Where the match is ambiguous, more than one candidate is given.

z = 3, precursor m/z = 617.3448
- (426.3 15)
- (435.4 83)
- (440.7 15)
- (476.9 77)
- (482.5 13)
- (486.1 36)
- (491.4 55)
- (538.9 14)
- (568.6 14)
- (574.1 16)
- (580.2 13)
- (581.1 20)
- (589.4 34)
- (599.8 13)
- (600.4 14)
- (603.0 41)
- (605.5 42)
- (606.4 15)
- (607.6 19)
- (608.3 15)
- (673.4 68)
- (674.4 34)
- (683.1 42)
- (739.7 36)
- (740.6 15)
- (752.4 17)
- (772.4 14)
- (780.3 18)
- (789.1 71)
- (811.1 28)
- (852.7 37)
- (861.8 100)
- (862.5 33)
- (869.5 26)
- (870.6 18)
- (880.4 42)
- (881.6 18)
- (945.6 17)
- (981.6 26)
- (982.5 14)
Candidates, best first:
* LC(+57.02)VLHEKTPVSEKVT(-18.01)K, 60%
* LC(+57.02)VLHEKTPVSE(-18.01)KVTK, 15%
* LC(+57.02)VLHEKTPVS(-18.01)EKVTK, 10%
* something else, 15%
Localization is not certain.
Protein: Albumin (ALB, P02769)
Residues: 483-498
Species: Bos taurus
Precursor neutral mass: 1849.013 Da
Marked peaks (best match):
- (426.3 15) (y8-18^2)
- (435.4 83) (y8^2)
- (440.7 15) (b7^2)
- (476.9 77) (unassigned)
- (482.5 13) (unassigned)
- (486.1 36) (y9^2)
- (491.4 55) (b8^2)
- (538.9 14) (unassigned)
- (568.6 14) (unassigned)
- (574.1 16) (unassigned)
- (580.2 13) (unassigned)
- (581.1 20) (unassigned)
- (589.4 34) (b10^2)
- (599.8 13) (unassigned)
- (600.4 14) (unassigned)
- (603.0 41) (unassigned)
- (605.5 42) (unassigned)
- (606.4 15) (unassigned)
- (607.6 19) (unassigned)
- (608.3 15) (unassigned)
- (673.4 68) (y6)
- (674.4 34) (y6+i)
- (683.1 42) (y12^2)
- (739.7 36) (y13^2)
- (740.6 15) (unassigned)
- (752.4 17) (b6 or b13-18^2)
- (772.4 14) (y7)
- (780.3 18) (unassigned)
- (789.1 71) (y14^2)
- (811.1 28) (b14^2)
- (852.7 37) (b15^2)
- (861.8 100) (unassigned)
- (862.5 33) (unassigned)
- (869.5 26) (y8)
- (870.6 18) (y8+i)
- (880.4 42) (b7)
- (881.6 18) (b7+i)
- (945.6 17) (unassigned)
- (981.6 26) (b8)
- (982.5 14) (b8+i)

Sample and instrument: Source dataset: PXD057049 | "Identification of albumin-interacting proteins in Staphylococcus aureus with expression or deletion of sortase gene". Organism(s): Staphylococcus aureus. Albumin-bead pull-down of bacterial protein extracts; SDS-PAGE, 5 gel slices per lane, in-gel trypsin digestion; nano reverse-phase C18 LC-MS/MS on LTQ-Orbitrap Elite, data-dependent top-6, label-free quantification. Recorded for this sample: genotype: srtA deletion; treatment: albumin bait; extract: albumin pull-down. Peptides were produced with trypsin as the protease. Instrument: LTQ Orbitrap Elite; fragmentation: CID. Fragment m/z values are accurate only to about 0.5.